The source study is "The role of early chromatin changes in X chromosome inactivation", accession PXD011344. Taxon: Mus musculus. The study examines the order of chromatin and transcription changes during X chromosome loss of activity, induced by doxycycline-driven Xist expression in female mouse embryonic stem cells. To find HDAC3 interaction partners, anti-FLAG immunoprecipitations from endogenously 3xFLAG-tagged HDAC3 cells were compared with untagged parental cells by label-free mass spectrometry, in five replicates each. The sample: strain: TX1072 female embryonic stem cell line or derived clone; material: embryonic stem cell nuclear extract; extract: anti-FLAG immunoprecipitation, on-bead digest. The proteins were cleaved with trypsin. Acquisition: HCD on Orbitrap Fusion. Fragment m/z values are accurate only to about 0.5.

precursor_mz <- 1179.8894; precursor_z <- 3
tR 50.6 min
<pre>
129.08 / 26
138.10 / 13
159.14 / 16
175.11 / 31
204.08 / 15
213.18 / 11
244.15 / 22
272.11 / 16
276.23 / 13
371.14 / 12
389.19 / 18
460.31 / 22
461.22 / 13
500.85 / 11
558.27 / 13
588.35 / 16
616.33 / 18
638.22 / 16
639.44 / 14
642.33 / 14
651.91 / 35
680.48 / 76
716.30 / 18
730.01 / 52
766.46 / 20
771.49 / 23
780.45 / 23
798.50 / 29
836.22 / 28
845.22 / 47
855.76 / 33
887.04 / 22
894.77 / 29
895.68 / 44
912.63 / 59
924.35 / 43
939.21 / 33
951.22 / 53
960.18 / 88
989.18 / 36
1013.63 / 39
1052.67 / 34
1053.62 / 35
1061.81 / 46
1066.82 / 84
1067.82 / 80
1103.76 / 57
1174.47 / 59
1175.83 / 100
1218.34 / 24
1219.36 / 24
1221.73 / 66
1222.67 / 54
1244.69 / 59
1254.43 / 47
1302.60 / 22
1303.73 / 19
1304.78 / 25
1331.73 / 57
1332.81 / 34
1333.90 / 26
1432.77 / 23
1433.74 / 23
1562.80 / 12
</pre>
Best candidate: RTEHNQSYSQAGVTETEWTSGSSTGGPLQALTR isolated at M+1 0.60
Annotated peaks: 129.08 = a1 | 159.14 = imm. W | 175.11 = y1 | 276.23 = y2 | 389.19 = y3 | 460.31 = y4 | 588.35 = y5 | 616.33 = b10 2+ | 638.22 = b5 | 651.91 = b11 2+ | 680.48 = b12 2+ | 730.01 = b13 2+ | 766.46 = b6 | 780.45 = b14 2+ or y7-H2O | 798.50 = y7 | 845.22 = b15 2+ | 895.68 = b16 2+ | 912.63 = y9 | 951.22 = b17-H2O 2+ | 960.18 = b17 2+ | 1013.63 = y10 | 1103.76 = b19 2+ | 1175.83 = b21 2+ | 1219.36 = b22 2+ | 1244.69 = y13 | 1302.60 = b11 | 1303.73 = b11 13C | 1331.73 = y14 | 1332.81 = y14 13C | 1432.77 = y15 | 1433.74 = y15 13C